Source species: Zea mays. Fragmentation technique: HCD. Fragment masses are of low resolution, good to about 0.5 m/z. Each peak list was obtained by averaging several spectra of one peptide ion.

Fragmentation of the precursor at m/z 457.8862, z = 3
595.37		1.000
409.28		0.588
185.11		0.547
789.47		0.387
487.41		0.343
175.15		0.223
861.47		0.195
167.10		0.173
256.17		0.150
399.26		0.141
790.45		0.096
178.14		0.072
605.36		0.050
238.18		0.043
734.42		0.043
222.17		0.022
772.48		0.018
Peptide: DPWIAGHADFSR (0.90)
Modifications: none
Chemical formula: C62H86N18O18
Calculated monoisotopic mass: 1370.6367 Da
Matched intensity: 81%
Residues the ladder does not order: D1-W3, I4-A5, G6-H7, A8-D9, F10-S11
Peak annotations: 175.15 (y1), 185.11 (a2), 399.26 (b3), 409.28 (y3), 487.41 (y9^2), 595.37 (y5), 789.47 (y7), 790.45 (y7 iso1)